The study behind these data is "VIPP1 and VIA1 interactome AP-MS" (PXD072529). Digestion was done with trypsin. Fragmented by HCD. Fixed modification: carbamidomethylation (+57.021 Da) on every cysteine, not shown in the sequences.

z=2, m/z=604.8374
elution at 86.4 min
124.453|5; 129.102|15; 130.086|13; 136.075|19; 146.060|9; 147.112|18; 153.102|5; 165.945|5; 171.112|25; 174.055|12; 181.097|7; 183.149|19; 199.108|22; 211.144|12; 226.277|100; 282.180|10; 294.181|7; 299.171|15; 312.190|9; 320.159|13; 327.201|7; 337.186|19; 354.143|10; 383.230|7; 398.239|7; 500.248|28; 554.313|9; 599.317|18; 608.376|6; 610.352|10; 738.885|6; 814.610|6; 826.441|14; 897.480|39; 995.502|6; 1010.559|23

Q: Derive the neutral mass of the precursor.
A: 1207.660 Da [(m/z − 1.00728) × 2].

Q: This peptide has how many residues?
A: The peptide is 10 residues long.

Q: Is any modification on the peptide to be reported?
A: Yes, the peptide is modified: oxidation to kynurenine on W9.

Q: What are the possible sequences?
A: TPLANLVYW[+3.9949]K, fairly confident, 90%

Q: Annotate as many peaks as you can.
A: 147.112 -> y1 | 337.186 -> y2 | 500.248 -> y3 | 599.317 -> y4 | 826.441 -> y6 | 897.480 -> y7 | 1010.559 -> y8 | 554.313 -> y9++ | 199.108 -> b2 | 312.190 -> b3 | 383.230 -> b4 | 610.352 -> b6 | 129.102 -> y1-H2O | 130.086 -> y1-NH3 | 320.159 -> y2-NH3 | 181.097 -> b2-H2O | 294.181 -> b3-H2O | 171.112 -> a2 | 183.149 -> int. PL-CO | 211.144 -> int. PL | 282.180 -> int. PLA | 299.171 -> int. LAN | 327.201 -> int. NLV | 354.143 -> int. YW[+3.9949] | 398.239 -> int. ANLV | 608.376 -> int. PLANLV | 136.075 -> imm Y